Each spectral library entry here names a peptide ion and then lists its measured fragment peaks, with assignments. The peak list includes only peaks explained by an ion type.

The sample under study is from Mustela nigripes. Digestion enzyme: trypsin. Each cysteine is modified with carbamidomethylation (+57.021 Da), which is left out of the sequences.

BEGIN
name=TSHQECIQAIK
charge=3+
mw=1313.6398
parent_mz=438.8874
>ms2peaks
260.197 / 587 [y2];
292.129 / 131 [b5++];
308.137 / 228 [b3-H2O];
313.187 / 541 [internal-IQA];
326.146 / 271 [b3];
331.234 / 599 [y3];
335.149 / 140 [internal-SHQ-H2O];
353.159 / 138 [internal-SHQ];
372.143 / 149 [b6++];
395.168 / 127 [internal-HQE];
402.180 / 104 [internal-CIQ];
441.283 / 412 [y4-H2O];
442.267 / 1000 [y4-NH3];
454.203 / 407 [b4];
459.293 / 572 [y4];
482.200 / 165 [internal-SHQE];
563.789 / 101 [y9++];
565.238 / 196 [b5-H2O];
572.377 / 388 [y5];
583.248 / 668 [b5];
607.302 / 120 [y10++];
715.282 / 171 [a6];
725.268 / 167 [b6-H2O];
726.257 / 130 [b6-NH3];
732.408 / 144 [y6];
743.279 / 607 [b6];
861.455 / 127 [y7]
END
Assignment confidence: 99%

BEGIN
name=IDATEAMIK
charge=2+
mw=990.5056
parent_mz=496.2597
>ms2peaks
173.092 / 59 [internal-AT];
201.124 / 687 [a2];
229.119 / 655 [b2];
231.098 / 110 [internal-TE];
260.196 / 252 [y2];
272.162 / 144 [a3];
300.152 / 54 [b3];
302.135 / 323 [internal-ATE];
332.128 / 79 [internal-EAM];
373.172 / 259 [internal-ATEA];
391.239 / 224 [y3];
417.162 / 77 [internal-DATE];
433.173 / 67 [internal-TEAM];
462.279 / 240 [y4];
573.305 / 79 [y5-H2O];
591.318 / 199 [y5];
692.365 / 335 [y6];
745.395 / 73 [y7-H2O];
763.404 / 642 [y7];
860.421 / 102 [y8-H2O];
878.426 / 1000 [y8]
END
Assignment confidence: 99%

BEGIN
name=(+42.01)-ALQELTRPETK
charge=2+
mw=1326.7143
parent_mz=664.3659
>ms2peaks
227.140 / 267 [b2];
242.151 / 299 [internal-LQ];
248.161 / 209 [y2];
258.110 / 144 [internal-QE];
353.186 / 63 [internal-LQE-H2O];
355.199 / 135 [b3];
371.194 / 121 [internal-LQE];
474.255 / 186 [y4];
484.239 / 140 [b4];
542.291 / 157 [y9-H2O++];
542.794 / 223 [y9-NH3++];
551.309 / 95 [y9++];
607.841 / 156 [y10++];
630.367 / 195 [y5];
731.413 / 360 [y6];
844.490 / 417 [y7];
854.481 / 187 [b7];
955.515 / 85 [y8-H2O];
973.530 / 1000 [y8];
1080.584 / 155 [b9];
1084.575 / 208 [y9-NH3];
1101.577 / 481 [y9]
END
Assignment confidence: 99%

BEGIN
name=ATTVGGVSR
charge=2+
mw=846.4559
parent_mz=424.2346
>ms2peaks
173.093 / 71 [b2];
173.129 / 226 [internal-TV-CO];
175.121 / 124 [y1];
183.113 / 34 [internal-TV-H2O];
185.093 / 30 [internal-TT-H2O];
187.110 / 13 [internal-VS];
201.125 / 57 [internal-TV];
203.103 / 13 [internal-TT];
214.119 / 21 [internal-VGG];
245.126 / 59 [y2-NH3];
256.129 / 173 [b3-H2O];
262.152 / 33 [y2];
287.667 / 12 [y6++];
301.151 / 13 [internal-GGVS];
329.187 / 21 [y7-H2O++];
355.197 / 19 [b4-H2O];
361.220 / 14 [y3];
400.231 / 11 [y4-H2O];
418.241 / 83 [y4];
457.251 / 16 [y5-H2O];
458.238 / 39 [y5-NH3];
475.263 / 1000 [y5];
574.331 / 353 [y6];
657.378 / 18 [y7-H2O];
675.380 / 367 [y7];
776.424 / 16 [y8]
END
Assignment confidence: 99%